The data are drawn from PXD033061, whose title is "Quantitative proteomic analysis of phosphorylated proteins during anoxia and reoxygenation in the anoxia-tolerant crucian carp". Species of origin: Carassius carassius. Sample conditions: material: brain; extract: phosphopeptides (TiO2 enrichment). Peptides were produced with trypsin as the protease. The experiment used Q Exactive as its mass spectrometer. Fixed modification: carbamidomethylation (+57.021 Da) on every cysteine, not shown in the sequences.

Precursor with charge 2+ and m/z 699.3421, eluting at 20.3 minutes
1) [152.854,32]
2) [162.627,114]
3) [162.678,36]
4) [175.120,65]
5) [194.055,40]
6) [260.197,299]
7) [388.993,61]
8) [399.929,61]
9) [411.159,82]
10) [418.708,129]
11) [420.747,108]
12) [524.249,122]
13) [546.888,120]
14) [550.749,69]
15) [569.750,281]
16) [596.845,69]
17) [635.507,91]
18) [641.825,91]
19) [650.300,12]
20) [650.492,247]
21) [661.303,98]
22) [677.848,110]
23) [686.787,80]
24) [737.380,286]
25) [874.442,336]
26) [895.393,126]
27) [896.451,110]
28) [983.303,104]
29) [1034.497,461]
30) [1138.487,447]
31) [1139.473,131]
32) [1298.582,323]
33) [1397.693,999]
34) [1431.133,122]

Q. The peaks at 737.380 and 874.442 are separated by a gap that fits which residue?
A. The gap equals 137.062 and corresponds to histidine (H), which has a residue mass of 137.059.

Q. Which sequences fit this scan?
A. DASHLHAYQDIK [very high]

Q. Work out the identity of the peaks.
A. 260.197 y2, 411.159 b4, 524.249 b5, 569.750 b10++, 641.825 y11++, 661.303 b6, 737.380 y6, 874.442 y7, 895.393 b8, 1138.487 b10

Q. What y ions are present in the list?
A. y2, y6, y7 and y11.

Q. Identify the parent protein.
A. Glycoprotein M6Bb isoform X1 (gpm6bb, A0A6P6Q070, Carassius auratus), residues 250 to 261.

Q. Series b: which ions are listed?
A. b4, b5, b6, b8 and b10.